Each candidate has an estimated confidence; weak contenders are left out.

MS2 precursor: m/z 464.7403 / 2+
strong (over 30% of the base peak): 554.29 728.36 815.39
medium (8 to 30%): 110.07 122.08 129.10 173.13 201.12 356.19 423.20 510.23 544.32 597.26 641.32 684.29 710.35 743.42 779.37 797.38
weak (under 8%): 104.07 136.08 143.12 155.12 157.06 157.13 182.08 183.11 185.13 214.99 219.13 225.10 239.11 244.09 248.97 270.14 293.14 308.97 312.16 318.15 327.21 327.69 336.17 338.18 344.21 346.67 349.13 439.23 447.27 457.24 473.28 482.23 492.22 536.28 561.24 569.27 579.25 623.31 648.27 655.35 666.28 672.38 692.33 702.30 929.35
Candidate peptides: {"ISSSPTHSL": "99%"}
PTMs: none | Calculated mass: 927.4662 Da | Mass error: -0.1 ppm | Bond coverage: 8 of 8 | Order not shown by the fragments: none
Annotation: 219.13 y2 | 356.19 y3 | 457.24 y4 | 554.29 y5 | 641.32 y6 | 728.36 y7 | 815.39 y8 | 201.12 b2 | 710.35 b7 | 797.38 b8 | 338.18 y3-H2O | 439.23 y4-H2O | 536.28 y5-H2O | 623.31 y6-H2O | 312.16 y6-H2O(2+) | 183.11 b2-H2O | 270.14 b3-H2O | 692.33 b7-H2O | 346.67 b7-H2O(2+) | 779.37 b8-H2O | 173.13 a2 | 225.10 int(HS) | 239.11 int(TH) | 318.15 int(PTH-H2O) | 336.17 int(PTH) | 423.20 int(SPTH) | 110.07 imm. H

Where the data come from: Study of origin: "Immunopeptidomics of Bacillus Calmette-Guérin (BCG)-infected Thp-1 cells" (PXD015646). Sample conditions: organism: Homo sapiens infected with Mycobacterium bovis BCG; strain: THP-1; material: macrophage-like cells (PMA-differentiated); treatment: infection with BCG-GFP; extract: HLA class I-bound peptides (W6/32 immunoprecipitation); fraction: pooled odd HPLC fractions. Prep note: protease digestion skipped. Tandem mass spectra were obtained on Orbitrap Fusion Lumos.